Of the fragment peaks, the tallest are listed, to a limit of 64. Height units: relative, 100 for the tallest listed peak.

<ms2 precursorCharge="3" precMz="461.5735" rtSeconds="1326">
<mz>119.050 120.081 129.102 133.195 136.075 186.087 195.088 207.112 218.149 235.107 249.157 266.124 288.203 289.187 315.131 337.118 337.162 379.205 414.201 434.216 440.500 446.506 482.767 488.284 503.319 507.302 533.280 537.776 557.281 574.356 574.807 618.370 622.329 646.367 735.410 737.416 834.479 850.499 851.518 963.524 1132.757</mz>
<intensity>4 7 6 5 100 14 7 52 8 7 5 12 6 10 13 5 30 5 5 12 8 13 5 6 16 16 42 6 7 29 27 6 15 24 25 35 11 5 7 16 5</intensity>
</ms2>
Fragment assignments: F immonium 120.081; y1-H2O 129.102; Y immonium 136.075; internal-GQ 186.087; a2 207.112; b2 235.107; internal-GQE 315.131; y4 507.302; y9-NH3^2 537.776; y10^2 574.807; y5 622.329; y6 735.410; y7 834.479; y8 963.524
First choice: AYGQEVLDGFRK (confidence 0.99)
PTMs: none; Molecular formula: C62H95N17O19; Calculated monoisotopic mass: 1381.6990 Da; Explained intensity: 50%; Cleavages seen: 6 of 11; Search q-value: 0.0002; From protein: Phosphomannomutase/phosphoglucomutase (CPZ25_015440, A0A4P9CDA5); Neutral mass: 1381.699 Da
Probably co-isolated: GHAAPVLYATLAAK [z=3] - b2 195.088; y2 218.149; b3 266.124; y3 289.187; b4 337.162; b5 434.216; y5 503.319; b6 533.280; y6 574.356; b7 646.367; y7 737.416; y8 850.499

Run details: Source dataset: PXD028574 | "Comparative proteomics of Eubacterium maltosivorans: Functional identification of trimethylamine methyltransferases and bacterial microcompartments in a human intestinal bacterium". The sample derives from Eubacterium maltosivorans. Sample conditions: material: cells; medium: basal medium with 2.5 g/L peptone and 2.5 g/L yeast extract; time: late exponential phase. For digestion, trypsin was used. The fragmentation method was HCD, and the measurements were made on Orbitrap Exploris 480.